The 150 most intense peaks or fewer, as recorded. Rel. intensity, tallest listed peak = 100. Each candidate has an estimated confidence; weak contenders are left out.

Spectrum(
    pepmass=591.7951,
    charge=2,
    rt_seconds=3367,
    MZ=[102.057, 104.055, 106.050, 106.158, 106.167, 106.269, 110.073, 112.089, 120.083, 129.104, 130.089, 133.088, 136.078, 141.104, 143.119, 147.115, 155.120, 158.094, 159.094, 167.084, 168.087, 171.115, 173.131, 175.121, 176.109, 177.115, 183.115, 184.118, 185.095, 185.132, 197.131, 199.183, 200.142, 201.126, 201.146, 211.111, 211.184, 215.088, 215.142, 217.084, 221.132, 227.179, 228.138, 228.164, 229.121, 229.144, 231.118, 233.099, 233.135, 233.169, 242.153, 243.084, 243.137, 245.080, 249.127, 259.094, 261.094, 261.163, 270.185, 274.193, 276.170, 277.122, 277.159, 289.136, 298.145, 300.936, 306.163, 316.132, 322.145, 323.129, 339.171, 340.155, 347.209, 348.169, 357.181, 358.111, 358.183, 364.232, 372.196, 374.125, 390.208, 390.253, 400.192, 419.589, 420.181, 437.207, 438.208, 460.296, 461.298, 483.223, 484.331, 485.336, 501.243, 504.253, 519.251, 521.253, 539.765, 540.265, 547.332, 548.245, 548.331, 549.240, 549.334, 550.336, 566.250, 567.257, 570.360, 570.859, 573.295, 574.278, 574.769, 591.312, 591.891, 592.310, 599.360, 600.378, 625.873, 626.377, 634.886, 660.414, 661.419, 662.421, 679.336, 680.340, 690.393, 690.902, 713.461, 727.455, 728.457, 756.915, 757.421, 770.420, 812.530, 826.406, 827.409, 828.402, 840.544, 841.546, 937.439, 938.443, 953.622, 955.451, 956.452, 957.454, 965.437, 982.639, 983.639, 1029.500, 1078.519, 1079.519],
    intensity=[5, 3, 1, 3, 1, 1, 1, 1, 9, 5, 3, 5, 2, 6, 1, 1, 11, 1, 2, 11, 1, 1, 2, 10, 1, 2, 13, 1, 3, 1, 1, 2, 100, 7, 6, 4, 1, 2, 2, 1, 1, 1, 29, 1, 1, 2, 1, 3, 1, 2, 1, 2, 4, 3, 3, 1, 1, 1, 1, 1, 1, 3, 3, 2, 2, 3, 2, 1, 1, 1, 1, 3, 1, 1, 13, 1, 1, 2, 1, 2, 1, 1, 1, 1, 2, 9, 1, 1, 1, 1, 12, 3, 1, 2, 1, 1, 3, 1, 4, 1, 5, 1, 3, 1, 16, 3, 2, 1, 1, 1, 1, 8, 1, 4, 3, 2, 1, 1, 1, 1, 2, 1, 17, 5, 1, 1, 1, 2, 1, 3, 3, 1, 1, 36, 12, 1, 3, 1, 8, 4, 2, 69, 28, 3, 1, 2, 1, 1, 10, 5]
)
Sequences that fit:
#1 NIEFIEMMR [99%]
Mods: none | Elemental formula: C51H83N13O15S2 | Calculated mass: 1181.5573 Da | Precursor mass error: +15.5 ppm | Matched intensity: 64% | Bond coverage: 7 of 8 | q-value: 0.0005 | Observed mass: 1181.576 Da | Order not fixed by the main ion series: N1-I2
Assigned peaks:
m/z 200.142: a2
m/z 955.451: y7
m/z 826.406: y6
m/z 228.138: b2
m/z 956.452: y7 13C
m/z 679.336: y5
m/z 566.250: y4
m/z 357.181: b3
m/z 827.409: y6 13C
m/z 175.121: y1
m/z 437.207: y3
m/z 120.083: F immonium
m/z 937.439: y7-18
m/z 201.146: a2 13C
m/z 102.057: E immonium
m/z 680.340: y5 13C
m/z 211.111: b2-17
m/z 243.137: int(IE)
m/z 938.443: y7-18 13C
m/z 567.257: y4 13C
m/z 104.055: M immonium
m/z 957.454: y7 13C2
m/z 249.127: int(EF-28)
m/z 340.155: b3-17
m/z 277.122: int(EF)
m/z 233.099: int(EM-28)
m/z 306.163: y2
m/z 215.142: int(IE-28)
m/z 504.253: b4
m/z 289.136: y2-17
m/z 420.181: y3-17
m/z 233.169: int(FI-28)
m/z 243.084: int(EM-18)
m/z 358.183: b3 13C
m/z 390.208: int(IEF)
m/z 438.208: y3 13C
m/z 261.163: int(FI)
m/z 261.094: int(EM)
m/z 339.171: b3-18
m/z 519.251: int(EFIE)
m/z 372.196: int(IEF-18)
m/z 158.094: y1-17
m/z 112.089: R-17 immonium
m/z 548.245: y4-18
m/z 521.253: int(FIEM)

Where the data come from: Conditions of this sample: material: bacterial cells; medium: meat simulation medium; time: exponential growth phase. Proteolytic enzyme: trypsin. Which instrument and fragmentation? Q Exactive HF-X and HCD.